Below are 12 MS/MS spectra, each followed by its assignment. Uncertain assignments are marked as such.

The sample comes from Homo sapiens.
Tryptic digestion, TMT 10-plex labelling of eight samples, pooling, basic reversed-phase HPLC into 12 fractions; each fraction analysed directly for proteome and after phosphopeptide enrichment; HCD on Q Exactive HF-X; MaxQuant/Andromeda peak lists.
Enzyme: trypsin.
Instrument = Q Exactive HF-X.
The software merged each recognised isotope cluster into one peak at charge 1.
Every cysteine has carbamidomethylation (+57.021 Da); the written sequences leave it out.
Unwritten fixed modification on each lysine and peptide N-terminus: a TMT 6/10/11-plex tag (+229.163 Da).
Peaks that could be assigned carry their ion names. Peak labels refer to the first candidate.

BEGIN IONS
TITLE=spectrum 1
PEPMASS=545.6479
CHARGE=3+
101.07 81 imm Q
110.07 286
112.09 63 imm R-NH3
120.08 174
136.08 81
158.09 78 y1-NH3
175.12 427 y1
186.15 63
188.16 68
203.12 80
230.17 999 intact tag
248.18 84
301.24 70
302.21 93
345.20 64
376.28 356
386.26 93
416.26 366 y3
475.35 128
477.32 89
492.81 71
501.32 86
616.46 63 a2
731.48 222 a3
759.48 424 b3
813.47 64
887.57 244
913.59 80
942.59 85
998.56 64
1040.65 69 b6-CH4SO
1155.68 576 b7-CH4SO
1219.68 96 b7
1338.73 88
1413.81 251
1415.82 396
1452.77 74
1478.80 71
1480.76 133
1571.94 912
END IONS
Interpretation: GKDM[Oxidation]VVDIQR [fairly high, 90%]
Theoretical neutral mass: 1633.9227 Da; Matched intensity: 44%; Order not fixed by the main ion series: G1-D3, M4-D7, I8-Q9

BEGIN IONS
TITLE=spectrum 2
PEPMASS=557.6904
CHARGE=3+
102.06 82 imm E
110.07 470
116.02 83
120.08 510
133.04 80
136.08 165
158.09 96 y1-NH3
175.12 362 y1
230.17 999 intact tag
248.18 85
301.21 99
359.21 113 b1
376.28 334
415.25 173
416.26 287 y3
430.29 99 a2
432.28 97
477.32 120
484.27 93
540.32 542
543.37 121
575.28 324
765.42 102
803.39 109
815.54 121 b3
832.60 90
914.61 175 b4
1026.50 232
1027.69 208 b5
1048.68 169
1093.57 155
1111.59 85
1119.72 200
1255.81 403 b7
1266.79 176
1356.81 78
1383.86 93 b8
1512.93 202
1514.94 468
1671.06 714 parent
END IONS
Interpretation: EVKVLLDQLR [high, 99%]
Theoretical neutral mass: 1670.0496 Da; Matched intensity: 41%; Order not fixed by the main ion series: V2-K3, L6-D7

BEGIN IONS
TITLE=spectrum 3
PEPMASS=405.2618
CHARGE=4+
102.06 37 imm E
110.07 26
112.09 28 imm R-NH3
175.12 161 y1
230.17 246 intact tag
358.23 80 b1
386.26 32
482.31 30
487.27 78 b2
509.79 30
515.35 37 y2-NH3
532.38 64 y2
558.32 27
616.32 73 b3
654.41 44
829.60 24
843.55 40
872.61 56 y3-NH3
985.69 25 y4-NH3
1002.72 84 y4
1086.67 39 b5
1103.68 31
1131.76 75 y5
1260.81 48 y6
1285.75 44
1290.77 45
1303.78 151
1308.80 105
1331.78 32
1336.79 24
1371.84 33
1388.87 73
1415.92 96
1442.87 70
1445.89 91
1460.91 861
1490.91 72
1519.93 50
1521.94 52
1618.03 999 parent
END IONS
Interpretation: QEEIKKR [high, 99%]
Theoretical neutral mass: 1617.0182 Da; Matched intensity: 51%; Order not fixed by the main ion series: I4-K5

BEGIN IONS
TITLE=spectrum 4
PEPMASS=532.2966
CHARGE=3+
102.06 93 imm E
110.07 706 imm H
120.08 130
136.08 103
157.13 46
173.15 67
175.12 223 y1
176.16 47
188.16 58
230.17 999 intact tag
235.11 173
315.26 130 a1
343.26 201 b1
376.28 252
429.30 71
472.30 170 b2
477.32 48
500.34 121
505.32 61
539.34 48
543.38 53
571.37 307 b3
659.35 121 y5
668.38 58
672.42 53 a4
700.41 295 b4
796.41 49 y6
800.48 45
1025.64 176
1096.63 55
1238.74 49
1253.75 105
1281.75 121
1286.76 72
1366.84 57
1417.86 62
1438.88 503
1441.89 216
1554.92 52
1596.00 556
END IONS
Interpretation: LEVEVHQLQDR [high, 99%]
Theoretical neutral mass: 1593.8678 Da; Matched intensity: 50%; Order not fixed by the main ion series: Q7-D10

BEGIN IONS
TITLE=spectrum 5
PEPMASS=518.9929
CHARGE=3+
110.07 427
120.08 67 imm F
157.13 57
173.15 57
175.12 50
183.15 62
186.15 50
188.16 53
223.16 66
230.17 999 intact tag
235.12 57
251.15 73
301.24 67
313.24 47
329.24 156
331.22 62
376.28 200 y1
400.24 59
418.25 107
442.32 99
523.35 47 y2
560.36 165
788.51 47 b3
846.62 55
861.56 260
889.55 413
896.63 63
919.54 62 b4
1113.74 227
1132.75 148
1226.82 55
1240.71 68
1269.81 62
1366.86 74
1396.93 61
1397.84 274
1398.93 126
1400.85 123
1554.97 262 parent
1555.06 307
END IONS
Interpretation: NKSMLFK [fairly high, 90%]
Theoretical neutral mass: 1553.9572 Da; Matched intensity: 29%; Order not fixed by the main ion series: N1-S3

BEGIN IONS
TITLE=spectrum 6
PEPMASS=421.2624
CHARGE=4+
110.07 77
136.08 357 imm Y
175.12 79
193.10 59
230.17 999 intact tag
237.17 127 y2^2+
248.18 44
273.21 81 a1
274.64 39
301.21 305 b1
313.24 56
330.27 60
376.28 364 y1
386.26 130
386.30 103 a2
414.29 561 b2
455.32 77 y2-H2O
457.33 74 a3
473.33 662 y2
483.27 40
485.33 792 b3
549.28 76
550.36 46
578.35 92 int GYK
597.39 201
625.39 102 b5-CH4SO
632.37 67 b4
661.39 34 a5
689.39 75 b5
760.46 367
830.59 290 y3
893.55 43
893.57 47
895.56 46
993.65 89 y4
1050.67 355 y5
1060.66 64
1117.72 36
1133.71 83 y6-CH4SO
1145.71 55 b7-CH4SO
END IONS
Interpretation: ALAM[Oxidation]GYKPK [high, 99%]
Theoretical neutral mass: 1681.0205 Da; Matched intensity: 79%; Order not fixed by the main ion series: none

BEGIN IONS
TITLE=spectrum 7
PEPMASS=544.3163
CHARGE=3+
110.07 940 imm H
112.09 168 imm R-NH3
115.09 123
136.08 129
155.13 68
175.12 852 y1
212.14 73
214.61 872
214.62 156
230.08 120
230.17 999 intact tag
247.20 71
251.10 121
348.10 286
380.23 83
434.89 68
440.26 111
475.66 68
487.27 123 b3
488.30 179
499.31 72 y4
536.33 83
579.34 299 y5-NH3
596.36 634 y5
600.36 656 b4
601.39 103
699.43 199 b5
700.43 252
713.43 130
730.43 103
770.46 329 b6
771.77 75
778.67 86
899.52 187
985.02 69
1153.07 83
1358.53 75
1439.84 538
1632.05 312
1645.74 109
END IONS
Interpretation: EAGLVAQHPPARR [high, 99%]
Theoretical neutral mass: 1629.9266 Da; Matched intensity: 53%; Order not fixed by the main ion series: E1-G3, Q7-H8, P10-R12

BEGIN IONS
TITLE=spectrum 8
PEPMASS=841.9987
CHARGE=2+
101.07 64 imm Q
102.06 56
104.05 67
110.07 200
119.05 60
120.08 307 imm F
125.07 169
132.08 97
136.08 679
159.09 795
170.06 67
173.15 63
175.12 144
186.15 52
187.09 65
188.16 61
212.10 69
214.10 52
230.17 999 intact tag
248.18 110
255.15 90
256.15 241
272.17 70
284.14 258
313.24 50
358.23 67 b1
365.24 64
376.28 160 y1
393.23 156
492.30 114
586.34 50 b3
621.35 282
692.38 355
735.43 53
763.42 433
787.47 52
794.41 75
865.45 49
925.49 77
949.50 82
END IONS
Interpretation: QLDTVNFFLK [low, 60%] / PEPRPPQLPLGPR [very low, 15%]
More than one peptide fits the precursor and some of the fragments.

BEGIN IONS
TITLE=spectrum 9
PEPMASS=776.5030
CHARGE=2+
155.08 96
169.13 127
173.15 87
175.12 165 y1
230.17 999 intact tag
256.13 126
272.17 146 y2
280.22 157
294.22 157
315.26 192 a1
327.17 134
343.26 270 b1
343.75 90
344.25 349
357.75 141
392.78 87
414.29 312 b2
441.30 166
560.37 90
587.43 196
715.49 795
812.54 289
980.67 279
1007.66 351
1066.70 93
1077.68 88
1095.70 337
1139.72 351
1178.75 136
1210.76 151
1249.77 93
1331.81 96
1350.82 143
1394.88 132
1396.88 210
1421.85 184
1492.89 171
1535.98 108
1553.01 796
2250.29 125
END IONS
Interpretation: LAPLTTPKPR [fairly high, 90%]
Theoretical neutral mass: 1550.9914 Da; Matched intensity: 23%; Order not fixed by the main ion series: P3-K8

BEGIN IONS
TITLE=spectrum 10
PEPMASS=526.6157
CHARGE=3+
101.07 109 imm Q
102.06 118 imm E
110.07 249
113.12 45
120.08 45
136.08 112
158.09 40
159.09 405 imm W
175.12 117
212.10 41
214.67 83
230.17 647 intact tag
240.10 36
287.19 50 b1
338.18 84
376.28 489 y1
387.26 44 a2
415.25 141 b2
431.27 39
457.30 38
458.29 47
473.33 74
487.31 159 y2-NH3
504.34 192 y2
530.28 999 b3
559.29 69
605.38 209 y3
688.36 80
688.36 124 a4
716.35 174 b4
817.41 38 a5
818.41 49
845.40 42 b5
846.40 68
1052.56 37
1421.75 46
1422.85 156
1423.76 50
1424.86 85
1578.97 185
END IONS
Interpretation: GQDWEQTQK [high, 99%]
Theoretical neutral mass: 1576.8251 Da; Matched intensity: 68%; Order not fixed by the main ion series: none

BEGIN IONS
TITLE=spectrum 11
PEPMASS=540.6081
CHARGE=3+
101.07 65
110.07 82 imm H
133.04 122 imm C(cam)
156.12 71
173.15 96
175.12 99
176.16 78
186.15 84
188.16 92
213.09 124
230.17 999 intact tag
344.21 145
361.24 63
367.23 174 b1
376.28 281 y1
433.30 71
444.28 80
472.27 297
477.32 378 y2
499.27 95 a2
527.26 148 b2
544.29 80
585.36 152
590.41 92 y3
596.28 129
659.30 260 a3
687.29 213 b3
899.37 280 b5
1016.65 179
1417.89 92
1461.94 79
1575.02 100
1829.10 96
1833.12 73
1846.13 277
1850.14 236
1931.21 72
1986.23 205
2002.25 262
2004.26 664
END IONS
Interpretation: HCCPDMITK [high, 99%]
Theoretical neutral mass: 1618.8035 Da; Matched intensity: 43%; Order not fixed by the main ion series: P4-D5

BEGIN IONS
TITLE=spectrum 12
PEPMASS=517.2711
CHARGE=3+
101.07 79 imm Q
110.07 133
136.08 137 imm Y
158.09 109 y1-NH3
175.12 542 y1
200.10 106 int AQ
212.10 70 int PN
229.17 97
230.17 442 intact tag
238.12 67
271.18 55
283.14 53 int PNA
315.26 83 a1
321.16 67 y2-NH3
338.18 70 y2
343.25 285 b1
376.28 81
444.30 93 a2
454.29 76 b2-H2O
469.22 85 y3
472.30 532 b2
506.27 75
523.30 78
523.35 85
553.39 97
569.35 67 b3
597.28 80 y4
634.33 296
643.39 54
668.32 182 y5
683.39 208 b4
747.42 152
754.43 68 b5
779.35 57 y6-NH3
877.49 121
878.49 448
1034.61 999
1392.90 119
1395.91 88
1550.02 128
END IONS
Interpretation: LEPNAQAQMYR [high, 99%]
Theoretical neutral mass: 1548.7922 Da; Matched intensity: 52%; Order not fixed by the main ion series: none